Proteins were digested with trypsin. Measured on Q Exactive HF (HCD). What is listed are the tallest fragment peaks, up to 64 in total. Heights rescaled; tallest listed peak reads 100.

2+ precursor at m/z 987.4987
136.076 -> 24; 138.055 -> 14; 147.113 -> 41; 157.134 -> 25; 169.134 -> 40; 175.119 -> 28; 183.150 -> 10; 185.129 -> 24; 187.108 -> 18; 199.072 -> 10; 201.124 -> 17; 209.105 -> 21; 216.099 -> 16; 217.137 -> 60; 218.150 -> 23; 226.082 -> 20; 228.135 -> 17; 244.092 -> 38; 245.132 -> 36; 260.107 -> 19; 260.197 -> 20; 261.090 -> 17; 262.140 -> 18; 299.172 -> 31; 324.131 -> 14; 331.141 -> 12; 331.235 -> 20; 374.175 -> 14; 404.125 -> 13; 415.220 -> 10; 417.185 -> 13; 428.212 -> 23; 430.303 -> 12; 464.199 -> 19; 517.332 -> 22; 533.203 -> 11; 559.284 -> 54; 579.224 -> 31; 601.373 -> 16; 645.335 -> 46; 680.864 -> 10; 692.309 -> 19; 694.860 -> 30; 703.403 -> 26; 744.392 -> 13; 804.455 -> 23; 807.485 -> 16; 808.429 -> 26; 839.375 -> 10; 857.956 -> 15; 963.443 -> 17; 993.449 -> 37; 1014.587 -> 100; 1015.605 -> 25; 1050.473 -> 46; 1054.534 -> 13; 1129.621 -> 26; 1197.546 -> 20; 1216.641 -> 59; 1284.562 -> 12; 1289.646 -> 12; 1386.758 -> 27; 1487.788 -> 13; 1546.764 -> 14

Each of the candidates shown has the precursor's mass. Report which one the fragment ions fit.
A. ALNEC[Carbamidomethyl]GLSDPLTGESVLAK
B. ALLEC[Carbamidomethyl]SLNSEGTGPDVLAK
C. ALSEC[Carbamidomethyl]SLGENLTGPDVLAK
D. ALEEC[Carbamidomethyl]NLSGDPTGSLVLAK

A = ALNEC[Carbamidomethyl]GLSDPLTGESVLAK.

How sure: confident
Ion assignments: 1014.59 is y10, 1216.64 is y12, 147.11 is y1, 299.17 is b3, 1386.76 is y14, 1129.62 is y11, 703.40 is y7, 157.13 is a2, 185.13 is b2, 428.21 is b4, 218.15 is y2, 804.46 is y8, 517.33 is y5, 331.24 is y3, 201.12 is y2-NH3, 1546.76 is y15, 404.13 is int NEC[Carbamidomethyl], 430.30 is y4
Likely co-fragmented peptide: LMESDNSFGPGFLDSDDK (2+), giving 245.13 is b2, 262.14 is y2, 374.18 is b3, 464.20 is y4, 579.22 is y5, 692.31 is y6, 839.38 is y7, 993.45 is y9, 1050.47 is y10, 1197.55 is y11